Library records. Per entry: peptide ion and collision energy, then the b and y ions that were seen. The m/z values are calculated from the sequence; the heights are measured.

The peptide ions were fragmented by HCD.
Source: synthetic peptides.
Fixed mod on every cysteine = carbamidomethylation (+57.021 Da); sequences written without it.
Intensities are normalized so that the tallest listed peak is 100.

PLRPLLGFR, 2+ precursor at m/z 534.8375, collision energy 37
175.119 38 <y1>; 211.144 19 <b2>; 289.195 1 <b5++>; 322.187 2 <y2>; 345.737 1 <b6++>
351.719 4 <y6++>; 367.245 27 <b3>; 374.247 4 <b7++>; 379.209 5 <y3>; 429.769 8 <y7++>
464.298 1 <b4>; 486.311 5 <y8++>; 492.293 5 <y4>; 577.382 7 <b5>; 605.377 5 <y5>
690.466 8 <b6>; 702.430 100 <y6>; 747.488 24 <b7>; 858.531 1 <y7>; 894.556 10 <b8>

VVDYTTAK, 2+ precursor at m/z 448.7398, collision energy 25
147.113 2 <y1>; 199.144 23 <b2>; 218.150 2 <y2>; 314.171 3 <b3>; 319.198 4 <y3>
399.206 2 <y7++>; 420.245 5 <y4>; 583.309 11 <y5>; 679.330 1 <b6>; 698.336 100 <y6>
797.404 26 <y7>

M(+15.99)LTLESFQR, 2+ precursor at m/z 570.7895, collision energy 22
175.119 7 <y1>; 261.127 62 <b2>; 303.178 5 <y2>; 362.174 24 <b3>; 390.206 1 <y6++>
440.730 2 <y7++>; 450.246 7 <y3>; 475.258 5 <b4>; 497.272 1 <y8++>; 537.278 32 <y4>
604.301 10 <b5>; 666.321 43 <y5>; 691.333 2 <b6>; 779.405 49 <y6>; 838.401 1 <b7>
880.452 100 <y7>; 966.460 2 <b8>; 993.536 7 <y8>

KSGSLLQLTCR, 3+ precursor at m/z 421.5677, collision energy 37
137.081 1 <b3++>; 175.119 56 <y1>; 216.134 4 <b2>; 218.602 6 <y3++>; 237.140 2 <b5++>
273.156 3 <b3>; 293.682 2 <b6++>; 335.150 32 <y2>; 360.188 11 <b4>; 436.197 94 <y3>
473.272 74 <b5>; 549.281 100 <y4>; 586.356 24 <b6>; 677.340 41 <y5>; 714.414 6 <b7>
790.424 2 <y6>

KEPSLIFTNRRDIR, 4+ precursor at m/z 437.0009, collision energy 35
175.119 13 <y1>; 258.145 5 <b2>; 280.169 5 <y4++>; 288.203 72 <y2>; 359.869 1 <y8+++>
397.563 3 <y9+++>; 403.230 3 <y3>; 415.241 1 <y6++>; 435.258 5 <y10+++>; 442.230 1 <b4>
464.269 13 <y11+++>; 465.765 4 <y7++>; 496.620 100 <y12+++>; 539.299 18 <y8++>; 539.634 3 <y13+++>
555.314 3 <b5>; 595.841 19 <y9++>; 652.383 17 <y10++>; 695.899 42 <y11++>; 744.426 2 <y12++>

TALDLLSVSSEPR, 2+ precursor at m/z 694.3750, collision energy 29
173.092 42 <b2>; 175.119 7 <y1>; 272.172 37 <y2>; 286.176 13 <b3>; 401.203 43 <b4>
488.246 14 <y4>; 514.287 26 <b5>; 575.278 45 <y5>; 608.333 2 <y11++>; 627.371 8 <b6>
674.347 30 <y6>; 714.403 3 <b7>; 761.379 100 <y7>; 813.472 3 <b8>; 874.463 55 <y8>
900.504 2 <b9>; 987.536 16 <b10>; 987.547 16 <y9>; 1102.574 22 <y10>; 1215.658 9 <y11>

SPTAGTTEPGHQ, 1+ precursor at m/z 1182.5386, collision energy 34
147.076 3 <y1>; 185.092 3 <b2>; 284.135 31 <y2>; 286.140 3 <b3>; 341.157 9 <y3>
357.177 4 <b4>; 414.198 4 <b5>; 438.210 100 <y4>; 515.246 3 <b6>; 567.252 5 <y5>
616.294 2 <b7>; 668.300 6 <y6>; 745.336 7 <b8>; 769.348 3 <y7>; 826.369 6 <y8>
842.389 1 <b9>; 897.406 4 <y9>; 899.411 1 <b10>; 998.454 3 <y10>; 1036.469 8 <b11>
1095.506 2 <y11>

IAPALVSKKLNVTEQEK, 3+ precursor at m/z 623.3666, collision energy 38
147.113 34 <y1>; 185.128 50 <b2>; 276.155 19 <y2>; 282.181 100 <b3>; 404.214 17 <y3>
533.257 18 <y4>; 544.801 13 <y9++>; 608.848 15 <y10++>; 634.304 47 <y5>; 652.364 42 <y11++>
701.899 36 <y12++>; 733.373 21 <y6>; 758.441 32 <y13++>; 793.959 33 <y14++>; 842.486 15 <y15++>
847.416 39 <y7>; 960.500 45 <y8>; 1088.595 32 <y9>; 1216.690 8 <y10>; 1303.722 18 <y11>
1402.790 5 <y12>

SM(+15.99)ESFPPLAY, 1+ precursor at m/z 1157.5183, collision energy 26
235.075 1 <b2>; 364.117 1 <b3>; 451.149 1 <b4>; 463.255 1 <y4>; 560.308 100 <y5>
598.218 2 <b5>; 695.271 2 <b6>; 707.376 4 <y6>; 792.323 1 <b7>; 794.408 1 <y7>
905.407 6 <b8>; 923.451 1 <y8>; 976.444 9 <b9>

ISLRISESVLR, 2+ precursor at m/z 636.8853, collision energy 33
175.119 100 <y1>; 201.123 21 <b2>; 288.203 7 <y2>; 443.753 7 <b8++>; 470.309 20 <b4>
474.303 31 <y4>; 536.827 15 <y9++>; 580.343 5 <y10++>; 603.346 5 <y5>; 690.378 36 <y6>
799.467 27 <b7>; 803.462 44 <y7>; 886.499 21 <b8>; 985.568 52 <b9>; 1098.652 42 <b10>

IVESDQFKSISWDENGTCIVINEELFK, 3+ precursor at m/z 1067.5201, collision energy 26
147.113 13 <y1>; 213.160 48 <b2>; 294.181 27 <y2>; 342.202 13 <b3>; 407.265 19 <y3>
536.308 16 <y4>; 544.261 9 <b5>; 632.834 5 <y10++>; 665.350 15 <y5>; 672.320 9 <b6>
768.372 7 <b13++>; 768.890 8 <y13++>; 779.393 72 <y6>; 819.388 14 <b7>; 833.411 5 <y14++>
892.477 79 <y7>; 918.426 9 <b16++>; 947.483 8 <b8>; 968.950 5 <b17++>; 991.546 100 <y8>
1104.630 42 <y9>; 1147.599 24 <b10>; 1191.586 6 <y20++>; 1234.631 11 <b11>; 1264.661 49 <y10>
1268.605 5 <b22++>; 1365.708 13 <y11>; 1422.730 25 <y12>; 1430.179 8 <y24++>; 1494.700 13 <y25++>
1535.738 7 <b13>; 1536.773 16 <y13>; 1665.815 8 <y14>

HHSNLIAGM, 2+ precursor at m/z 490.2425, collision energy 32
150.058 76 <y1>; 207.080 51 <y2>; 238.604 5 <b4++>; 275.125 28 <b2>; 278.117 13 <y3>
295.146 10 <b5++>; 351.688 3 <b6++>; 362.157 3 <b3>; 476.200 22 <b4>; 589.284 100 <b5>
702.368 32 <b6>; 773.405 14 <b7>; 830.427 7 <b8>

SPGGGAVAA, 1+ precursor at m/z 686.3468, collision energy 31
185.092 8 <b2>; 299.135 10 <b4>; 356.156 18 <b5>; 427.194 100 <b6>; 526.262 83 <b7>
597.299 33 <b8>; 599.315 10 <y8>

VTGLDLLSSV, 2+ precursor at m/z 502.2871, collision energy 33
118.086 62 <y1>; 201.123 31 <b2>; 205.118 100 <y2>; 292.150 15 <y3>; 371.229 14 <b4>
486.256 28 <b5>; 599.340 32 <b6>